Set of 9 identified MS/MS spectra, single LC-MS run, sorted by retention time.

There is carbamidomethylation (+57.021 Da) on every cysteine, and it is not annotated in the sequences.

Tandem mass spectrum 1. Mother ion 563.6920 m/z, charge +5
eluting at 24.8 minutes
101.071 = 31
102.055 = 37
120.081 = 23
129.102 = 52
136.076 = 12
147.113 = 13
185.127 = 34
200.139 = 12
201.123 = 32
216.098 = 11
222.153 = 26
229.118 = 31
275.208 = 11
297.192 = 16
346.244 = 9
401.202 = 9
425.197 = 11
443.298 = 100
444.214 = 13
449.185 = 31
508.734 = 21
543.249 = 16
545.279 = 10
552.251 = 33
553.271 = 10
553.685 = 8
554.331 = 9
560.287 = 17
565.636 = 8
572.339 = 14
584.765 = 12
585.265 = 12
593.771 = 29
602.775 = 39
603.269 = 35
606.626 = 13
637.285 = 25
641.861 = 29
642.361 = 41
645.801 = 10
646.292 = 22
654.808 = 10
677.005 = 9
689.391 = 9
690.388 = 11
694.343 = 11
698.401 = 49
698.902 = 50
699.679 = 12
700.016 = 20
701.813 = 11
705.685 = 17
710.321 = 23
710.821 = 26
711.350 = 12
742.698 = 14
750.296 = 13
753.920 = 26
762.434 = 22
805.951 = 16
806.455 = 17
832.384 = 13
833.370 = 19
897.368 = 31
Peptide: TKRNEEEESTSQIERPLSQEPAKK [99%]
Elemental formula: C116H196N36O45; Share of listed intensity explained: 69%; Measured neutral mass: 2813.424 Da
Fragment ions: 147.113 [y1] | 275.208 [y2] | 346.244 [y3] | 443.298 [y4] | 222.153 [y4^2] | 572.339 [y5] | 641.861 [y11^2] | 698.401 [y12^2] | 762.434 [y13^2] | 805.951 [y14^2] | 444.214 [b7^2] | 508.734 [b8^2] | 552.251 [b9^2] | 602.775 [b10^2] | 646.292 [b11^2] | 710.321 [b12^2] | 606.626 [b15^3] | 705.685 [b18^3] | 129.102 [y1-18] | 554.331 [y5-18] | 689.391 [y12-18^2] | 753.920 [y13-17^2] | 543.249 [b9-18^2] | 593.771 [b10-18^2] | 637.285 [b11-18^2] | 701.813 [b12-17^2] | 560.287 [precursor-17^5] | 200.139 [internal AK] | 201.123 [internal LS] | 216.098 [internal SQ] | 297.192 [internal PAK] | 101.071 [imm(Q)] | 102.055 [imm(E)] | 642.361 [y11^2 iso1] | 698.902 [y12^2 iso1] | 710.821 [b12^2 iso1] | 806.455 [y14^2 iso1]

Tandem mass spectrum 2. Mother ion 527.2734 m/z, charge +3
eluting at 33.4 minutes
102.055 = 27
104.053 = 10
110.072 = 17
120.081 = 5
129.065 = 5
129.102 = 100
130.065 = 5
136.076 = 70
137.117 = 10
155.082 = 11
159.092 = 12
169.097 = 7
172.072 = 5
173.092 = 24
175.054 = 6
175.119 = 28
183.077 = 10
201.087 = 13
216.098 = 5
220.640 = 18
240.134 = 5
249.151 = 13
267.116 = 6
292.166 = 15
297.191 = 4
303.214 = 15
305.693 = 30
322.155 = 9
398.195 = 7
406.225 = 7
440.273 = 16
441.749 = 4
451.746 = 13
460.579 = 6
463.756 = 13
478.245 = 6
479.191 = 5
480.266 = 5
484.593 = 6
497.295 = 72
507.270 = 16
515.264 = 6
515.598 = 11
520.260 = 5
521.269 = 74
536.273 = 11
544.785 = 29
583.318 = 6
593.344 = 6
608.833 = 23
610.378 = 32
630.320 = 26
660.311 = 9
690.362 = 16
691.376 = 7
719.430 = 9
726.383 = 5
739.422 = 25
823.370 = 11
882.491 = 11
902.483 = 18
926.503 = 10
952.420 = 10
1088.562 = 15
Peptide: EAYKWYELGHKR [99%]
Elemental formula: C74H106N20O19; Share of listed intensity explained: 67%; Measured neutral mass: 1578.798 Da
Fragment ions: 175.119 [y1] | 303.214 [y2] | 440.273 [y3] | 220.640 [y3^2] | 497.295 [y4] | 249.151 [y4^2] | 610.378 [y5] | 305.693 [y5^2] | 739.422 [y6] | 902.483 [y7] | 451.746 [y7^2] | 1088.562 [y8] | 544.785 [y8^2] | 608.833 [y9^2] | 406.225 [y9^3] | 690.362 [y10^2] | 460.579 [y10^3] | 201.087 [b2] | 480.266 [y4-17] | 536.273 [y8-17^2] | 183.077 [b2-18] | 660.311 [b5-18] | 823.370 [b6-18] | 952.420 [b7-18] | 102.055 [a1] | 173.092 [a2] | 521.269 [precursor-18^3] | 292.166 [internal YK] | 478.245 [internal YKW] | 479.191 [internal WYE] | 110.072 [imm(H)] | 136.076 [imm(Y)] | 159.092 [imm(W)]

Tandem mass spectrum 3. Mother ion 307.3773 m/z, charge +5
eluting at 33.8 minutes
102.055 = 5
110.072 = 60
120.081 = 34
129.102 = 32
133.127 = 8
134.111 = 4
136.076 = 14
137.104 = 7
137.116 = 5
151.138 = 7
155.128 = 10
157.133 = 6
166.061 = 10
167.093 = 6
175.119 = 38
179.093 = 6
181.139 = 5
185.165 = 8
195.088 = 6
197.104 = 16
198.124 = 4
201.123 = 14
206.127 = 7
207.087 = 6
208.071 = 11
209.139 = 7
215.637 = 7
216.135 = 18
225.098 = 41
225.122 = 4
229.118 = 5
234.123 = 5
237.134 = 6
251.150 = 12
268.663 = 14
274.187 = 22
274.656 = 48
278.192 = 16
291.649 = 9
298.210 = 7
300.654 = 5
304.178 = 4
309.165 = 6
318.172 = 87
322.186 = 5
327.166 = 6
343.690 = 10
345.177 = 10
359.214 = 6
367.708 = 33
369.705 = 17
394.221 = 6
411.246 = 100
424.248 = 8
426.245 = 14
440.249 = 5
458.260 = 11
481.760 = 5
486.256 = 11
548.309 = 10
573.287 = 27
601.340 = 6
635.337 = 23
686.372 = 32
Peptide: LSKELDLVSHHVR [99%]
Elemental formula: C67H113N21O20; Share of listed intensity explained: 66%; Measured neutral mass: 1531.850 Da
Fragment ions: 175.119 [y1] | 274.187 [y2] | 411.246 [y3] | 206.127 [y3^2] | 548.309 [y4] | 274.656 [y4^2] | 635.337 [y5] | 318.172 [y5^2] | 367.708 [y6^2] | 424.248 [y7^2] | 481.760 [y8^2] | 201.123 [b2] | 458.260 [b4] | 686.372 [b6] | 343.690 [b6^2] | 394.221 [y3-17] | 309.165 [y5-18^2] | 440.249 [b4-18] | 197.104 [internal SH-28] | 198.124 [internal SK-18] | 207.087 [internal SH-18] | 209.139 [internal HV-28] | 216.135 [internal SK] | 225.098 [internal SH] | 229.118 [internal LD] | 237.134 [internal HV] | 327.166 [internal SKE-18] | 345.177 [internal SKE] | 486.256 [internal KELD] | 102.055 [imm(E)] | 110.072 [imm(H)]

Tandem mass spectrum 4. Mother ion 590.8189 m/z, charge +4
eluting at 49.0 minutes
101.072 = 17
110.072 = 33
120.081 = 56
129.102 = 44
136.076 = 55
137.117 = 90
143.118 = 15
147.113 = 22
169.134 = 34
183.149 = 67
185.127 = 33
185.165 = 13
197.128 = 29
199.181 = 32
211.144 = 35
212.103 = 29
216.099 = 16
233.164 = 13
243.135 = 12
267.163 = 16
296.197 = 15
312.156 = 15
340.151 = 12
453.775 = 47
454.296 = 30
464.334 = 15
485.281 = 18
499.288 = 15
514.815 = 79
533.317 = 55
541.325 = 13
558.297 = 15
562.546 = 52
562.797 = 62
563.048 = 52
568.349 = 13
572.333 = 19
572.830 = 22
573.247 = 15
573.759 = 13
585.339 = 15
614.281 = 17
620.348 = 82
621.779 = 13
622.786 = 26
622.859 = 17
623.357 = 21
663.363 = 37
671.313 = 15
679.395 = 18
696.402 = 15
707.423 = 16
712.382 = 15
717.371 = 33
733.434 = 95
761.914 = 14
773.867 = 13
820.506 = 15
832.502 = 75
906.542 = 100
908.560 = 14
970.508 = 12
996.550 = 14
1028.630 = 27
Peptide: LPPNYSMHSAEKVPLQNPPIK [90%]
Elemental formula: C107H170N28O30S; Share of listed intensity explained: 37%; Measured neutral mass: 2359.246 Da
Fragment ions: 147.113 [y1] | 454.296 [y4] | 568.349 [y5] | 696.402 [y6] | 906.542 [y8] | 453.775 [y8^2] | 717.371 [y19^3] | 562.546 [y20^4] | 211.144 [b2] | 614.281 [b11^2] | 129.102 [y1-18] | 622.859 [y11-18^2] | 623.357 [y11-17^2] | 183.149 [a2] | 101.072 [imm(Q)] | 110.072 [imm(H)] | 136.076 [imm(Y)] | 562.797 [y20^4 iso1] | 563.048 [y20^4 iso2]

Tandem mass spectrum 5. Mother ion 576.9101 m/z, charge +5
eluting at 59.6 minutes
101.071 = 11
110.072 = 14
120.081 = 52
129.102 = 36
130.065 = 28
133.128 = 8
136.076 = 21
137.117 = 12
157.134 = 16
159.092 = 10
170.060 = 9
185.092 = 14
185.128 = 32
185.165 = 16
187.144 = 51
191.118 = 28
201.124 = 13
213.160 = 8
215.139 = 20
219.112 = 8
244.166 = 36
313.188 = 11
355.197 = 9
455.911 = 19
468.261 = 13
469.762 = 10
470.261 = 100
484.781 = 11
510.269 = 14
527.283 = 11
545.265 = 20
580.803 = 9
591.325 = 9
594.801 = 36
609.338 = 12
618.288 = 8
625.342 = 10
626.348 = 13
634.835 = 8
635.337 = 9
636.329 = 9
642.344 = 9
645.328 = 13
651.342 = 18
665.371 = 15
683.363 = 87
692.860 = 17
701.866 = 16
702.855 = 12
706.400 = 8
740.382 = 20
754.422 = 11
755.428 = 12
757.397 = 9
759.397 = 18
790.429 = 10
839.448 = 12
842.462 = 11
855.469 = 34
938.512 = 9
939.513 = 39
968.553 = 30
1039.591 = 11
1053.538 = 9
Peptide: KETQMKDLDVITIPSKDVVMVHEPK [99%]
Elemental formula: C126H214N32O40S2; Share of listed intensity explained: 41%; Measured neutral mass: 2879.514 Da
Fragment ions: 244.166 [y2] | 510.269 [y4] | 609.338 [y5] | 740.382 [y6] | 839.448 [y7] | 938.512 [y8] | 469.762 [y8^2] | 1053.538 [y9] | 591.325 [y10^2] | 634.835 [y11^2] | 683.363 [y12^2] | 455.911 [y12^3] | 790.429 [y14^2] | 618.288 [b5] | 545.265 [b9^2] | 594.801 [b10^2] | 651.342 [b11^2] | 701.866 [b12^2] | 129.102 [y1-18] | 355.197 [y3-18] | 642.344 [b11-18^2] | 692.860 [b12-18^2] | 313.188 [internal PSK] | 527.283 [internal PSKDV] | 626.348 [internal PSKDVV] | 101.071 [imm(Q)] | 110.072 [imm(H)] | 635.337 [y11^2 iso1]

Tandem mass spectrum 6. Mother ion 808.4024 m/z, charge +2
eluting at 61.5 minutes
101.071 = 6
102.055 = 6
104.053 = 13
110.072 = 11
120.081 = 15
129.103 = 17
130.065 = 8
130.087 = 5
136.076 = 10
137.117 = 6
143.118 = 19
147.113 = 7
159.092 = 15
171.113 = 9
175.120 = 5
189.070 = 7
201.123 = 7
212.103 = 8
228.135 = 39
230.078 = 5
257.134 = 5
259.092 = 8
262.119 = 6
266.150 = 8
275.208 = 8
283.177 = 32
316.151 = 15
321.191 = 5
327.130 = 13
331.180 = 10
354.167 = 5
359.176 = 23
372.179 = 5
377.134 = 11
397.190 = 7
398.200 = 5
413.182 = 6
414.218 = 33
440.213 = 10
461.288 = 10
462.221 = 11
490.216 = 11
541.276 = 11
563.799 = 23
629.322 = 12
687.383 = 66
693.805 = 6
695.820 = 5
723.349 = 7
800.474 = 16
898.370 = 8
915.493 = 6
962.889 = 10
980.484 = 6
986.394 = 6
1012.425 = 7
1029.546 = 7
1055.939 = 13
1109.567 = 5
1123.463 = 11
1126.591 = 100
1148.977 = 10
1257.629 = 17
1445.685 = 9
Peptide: GIGMMPNDIPEWKK [99%]
Elemental formula: C72H114N18O20S2; Share of listed intensity explained: 64%; Measured neutral mass: 1614.790 Da
Fragment ions: 147.113 [y1] | 275.208 [y2] | 461.288 [y3] | 687.383 [y5] | 800.474 [y6] | 915.493 [y7] | 1029.546 [y8] | 1126.591 [y9] | 563.799 [y9^2] | 1257.629 [y10] | 629.322 [y10^2] | 1445.685 [y12] | 723.349 [y12^2] | 171.113 [b2] | 228.135 [b3] | 359.176 [b4] | 490.216 [b5] | 129.103 [y1-18] | 130.087 [y1-17] | 1109.567 [y9-17] | 143.118 [a2] | 331.180 [a4] | 462.221 [a5] | 189.070 [internal GM] | 212.103 [internal PN] | 230.078 [internal ND] | 327.130 [internal PND] | 413.182 [internal PEW] | 440.213 [internal PNDI] | 541.276 [internal PEWK] | 102.055 [imm(E)] | 104.053 [imm(M)] | 159.092 [imm(W)]

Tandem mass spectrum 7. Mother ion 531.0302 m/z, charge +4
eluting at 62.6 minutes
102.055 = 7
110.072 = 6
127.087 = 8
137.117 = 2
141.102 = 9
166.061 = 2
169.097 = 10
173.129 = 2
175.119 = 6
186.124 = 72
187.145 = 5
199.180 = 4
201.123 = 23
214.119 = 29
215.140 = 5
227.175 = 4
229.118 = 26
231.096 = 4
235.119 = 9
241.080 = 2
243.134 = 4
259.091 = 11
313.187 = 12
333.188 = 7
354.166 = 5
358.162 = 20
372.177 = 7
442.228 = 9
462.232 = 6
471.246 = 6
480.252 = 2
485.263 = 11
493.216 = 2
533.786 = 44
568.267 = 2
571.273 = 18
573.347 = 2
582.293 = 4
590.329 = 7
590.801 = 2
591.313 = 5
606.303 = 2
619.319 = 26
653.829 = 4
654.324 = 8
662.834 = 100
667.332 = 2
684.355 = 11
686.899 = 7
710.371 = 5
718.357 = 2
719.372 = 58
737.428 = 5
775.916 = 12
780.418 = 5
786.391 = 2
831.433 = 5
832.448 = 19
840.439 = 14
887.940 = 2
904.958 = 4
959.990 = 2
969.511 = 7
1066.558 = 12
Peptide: NVVEELLSGNPHIEKESAR [99%]
Elemental formula: C90H149N27O32; Share of listed intensity explained: 90%; Measured neutral mass: 2120.092 Da
Fragment ions: 175.119 [y1] | 333.188 [y3] | 462.232 [y4] | 590.329 [y5] | 719.372 [y6] | 832.448 [y7] | 969.511 [y8] | 485.263 [y8^2] | 1066.558 [y9] | 533.786 [y9^2] | 590.801 [y10^2] | 619.319 [y11^2] | 662.834 [y12^2] | 775.916 [y14^2] | 840.439 [y15^2] | 904.958 [y16^2] | 214.119 [b2] | 313.187 [b3] | 442.228 [b4] | 571.273 [b5] | 684.355 [b6] | 582.293 [y10-17^2] | 653.829 [y12-18^2] | 654.324 [y12-17^2] | 710.371 [y13-18^2] | 831.433 [y15-18^2] | 667.332 [b6-17] | 780.418 [b7-17] | 186.124 [a2] | 173.129 [internal LS-28] | 199.180 [internal LL-28] | 201.123 [internal LS] | 215.140 [internal EL-28] | 227.175 [internal LL] | 229.118 [internal VE] | 231.096 [internal EE-28] | 235.119 [internal PH] | 241.080 [internal EE-18] | 243.134 [internal EL] | 259.091 [internal EE] | 354.166 [internal EEL-18] | 358.162 [internal VEE] | 372.177 [internal EEL] | 471.246 [internal VEEL] | 102.055 [imm(E)] | 110.072 [imm(H)]

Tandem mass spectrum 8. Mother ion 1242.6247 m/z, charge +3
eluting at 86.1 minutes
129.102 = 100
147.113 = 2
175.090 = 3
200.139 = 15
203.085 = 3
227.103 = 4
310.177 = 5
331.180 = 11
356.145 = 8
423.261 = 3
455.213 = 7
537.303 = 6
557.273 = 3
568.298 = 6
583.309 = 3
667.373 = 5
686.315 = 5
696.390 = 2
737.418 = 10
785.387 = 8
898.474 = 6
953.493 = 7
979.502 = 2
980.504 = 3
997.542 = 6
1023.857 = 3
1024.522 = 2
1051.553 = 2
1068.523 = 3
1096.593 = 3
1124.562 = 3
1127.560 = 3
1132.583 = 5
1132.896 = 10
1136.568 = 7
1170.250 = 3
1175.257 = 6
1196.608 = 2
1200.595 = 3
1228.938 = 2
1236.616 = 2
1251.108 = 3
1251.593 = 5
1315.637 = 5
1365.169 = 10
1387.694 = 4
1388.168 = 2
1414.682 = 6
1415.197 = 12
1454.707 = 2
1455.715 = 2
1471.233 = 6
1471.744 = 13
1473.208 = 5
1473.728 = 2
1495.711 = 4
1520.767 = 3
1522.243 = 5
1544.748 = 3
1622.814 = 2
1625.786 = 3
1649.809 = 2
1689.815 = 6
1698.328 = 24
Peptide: MAKPEEVLVVENDQGEVVREFMKDTDSINLYK [99%]
Elemental formula: C162H261N41O55S2; Share of listed intensity explained: 74%; Measured neutral mass: 3724.852 Da
Fragment ions: 147.113 [y1] | 310.177 [y2] | 423.261 [y3] | 537.303 [y4] | 737.418 [y6] | 953.493 [y8] | 1068.523 [y9] | 1196.608 [y10] | 979.502 [y16^2] | 1136.568 [y19^2] | 1251.108 [y21^2] | 1315.637 [y22^2] | 1365.169 [y23^2] | 1414.682 [y24^2] | 1471.233 [y25^2] | 1520.767 [y26^2] | 1649.809 [y28^2] | 1698.328 [y29^2] | 1175.257 [y30^3] | 203.085 [b2] | 331.180 [b3] | 557.273 [b5] | 686.315 [b6] | 785.387 [b7] | 898.474 [b8] | 997.542 [b9] | 1096.593 [b10] | 1454.707 [b13] | 129.102 [y1-18] | 1127.560 [y19-18^2] | 1689.815 [y29-17^2] | 980.504 [b9-17] | 175.090 [a2] | 1236.616 [precursor-18^3] | 356.145 [internal PEE] | 455.213 [internal PEEV] | 568.298 [internal PEEVL] | 1455.715 [b13 iso1] | 1471.744 [y25^2 iso1]

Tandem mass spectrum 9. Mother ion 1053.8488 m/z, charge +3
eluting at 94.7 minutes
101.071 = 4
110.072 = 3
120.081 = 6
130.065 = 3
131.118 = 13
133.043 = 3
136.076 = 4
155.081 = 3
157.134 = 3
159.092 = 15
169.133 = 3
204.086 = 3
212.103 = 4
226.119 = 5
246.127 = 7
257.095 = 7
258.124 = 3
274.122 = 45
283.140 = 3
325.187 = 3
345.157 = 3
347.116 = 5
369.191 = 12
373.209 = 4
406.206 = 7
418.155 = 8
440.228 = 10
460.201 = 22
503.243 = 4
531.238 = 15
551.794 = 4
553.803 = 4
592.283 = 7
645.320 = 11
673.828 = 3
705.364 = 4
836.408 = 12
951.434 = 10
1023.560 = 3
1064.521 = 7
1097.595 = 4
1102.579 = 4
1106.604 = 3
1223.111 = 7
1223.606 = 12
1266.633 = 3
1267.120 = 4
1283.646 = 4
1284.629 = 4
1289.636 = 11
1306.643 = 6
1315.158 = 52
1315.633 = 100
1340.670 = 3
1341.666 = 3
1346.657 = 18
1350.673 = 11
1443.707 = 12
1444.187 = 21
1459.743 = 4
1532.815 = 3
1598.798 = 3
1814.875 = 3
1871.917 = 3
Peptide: LCWAPSPQDRPSFSALGPQLDMLWSGSR [99%]
Elemental formula: C140H211N39O41S2; Share of listed intensity explained: 61%; Measured neutral mass: 3158.525 Da
Fragment ions: 406.206 [y4] | 592.283 [y5] | 705.364 [y6] | 836.408 [y7] | 951.434 [y8] | 1064.521 [y9] | 1289.636 [y11] | 645.320 [y11^2] | 1346.657 [y12] | 673.828 [y12^2] | 1459.743 [y13] | 1223.111 [y22^2] | 1266.633 [y23^2] | 1315.158 [y24^2] | 1350.673 [y25^2] | 1443.707 [y26^2] | 274.122 [b2] | 460.201 [b3] | 531.238 [b4] | 1284.629 [b23^2] | 1306.643 [y24-17^2] | 1341.666 [y25-18^2] | 246.127 [a2] | 503.243 [a4] | 155.081 [internal GP] | 226.119 [internal PQ] | 258.124 [internal WA] | 283.140 [internal GPQ] | 347.116 [internal CW] | 369.191 [internal DRP] | 418.155 [internal CWA] | 101.071 [imm(Q)] | 120.081 [imm(F)] | 133.043 [imm(C(cam))] | 159.092 [imm(W)] | 1223.606 [y22^2 iso1]

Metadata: Organism: Homo sapiens. The sample: extract: whole proteome; method: triplex SILAC (light/medium/heavy), basic reversed-phase fractionation, Q Exactive; silac mix: light DMSO, medium lenalidomide 1 uM, heavy lenalidomide 10 uM; fraction: 09. Proteins were proteolysed with trypsin. Dissociation method: HCD.